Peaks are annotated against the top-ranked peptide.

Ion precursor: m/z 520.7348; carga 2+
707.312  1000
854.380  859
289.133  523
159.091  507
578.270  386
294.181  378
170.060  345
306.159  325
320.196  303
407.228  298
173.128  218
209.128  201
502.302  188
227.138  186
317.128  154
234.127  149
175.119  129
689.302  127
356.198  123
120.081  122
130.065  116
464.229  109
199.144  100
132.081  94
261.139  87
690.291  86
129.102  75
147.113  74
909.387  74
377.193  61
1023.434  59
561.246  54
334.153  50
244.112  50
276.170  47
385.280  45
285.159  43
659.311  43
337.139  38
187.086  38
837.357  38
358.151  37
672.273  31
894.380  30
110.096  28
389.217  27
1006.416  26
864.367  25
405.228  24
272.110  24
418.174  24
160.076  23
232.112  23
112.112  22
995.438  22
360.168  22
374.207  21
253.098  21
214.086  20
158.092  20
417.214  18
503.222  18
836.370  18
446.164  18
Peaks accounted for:
* 707.312 = y6
* 854.380 = y7
* 289.133 = y2-NH3
* 159.091 = immonium W
* 578.270 = y5
* 306.159 = y2
* 175.119 = y1
* 689.302 = y6-H2O
* 120.081 = immonium F
* 464.229 = y4
* 690.291 = y6-NH3
* 377.193 = y3
* 561.246 = y5-NH3
* 334.153 = b2
* 837.357 = y7-NH3
* 360.168 = y3-NH3
* 158.092 = y1-NH3
* 836.370 = y7-H2O
Peptide: WFENSAMR
Confidence: 99%
Mods: none
Elemental formula: C46H65N13O13S
Calculated monoisotopic mass: 1039.4546 Da
Matched intensity: 53%
Bonds covered: 7 of 7
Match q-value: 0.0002
Neutral mass: 1039.455 Da
Stretches of unproven order: none

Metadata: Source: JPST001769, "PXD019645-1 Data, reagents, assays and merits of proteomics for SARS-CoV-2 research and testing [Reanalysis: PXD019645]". Cell line proteomes, likely fractionated for deep coverage and in part stable isotope labelled; LC-MS/MS on Orbitrap Fusion Lumos; reprocessed with MaxQuant. enzyme=trypsin. Spectrometer: Orbitrap Fusion Lumos.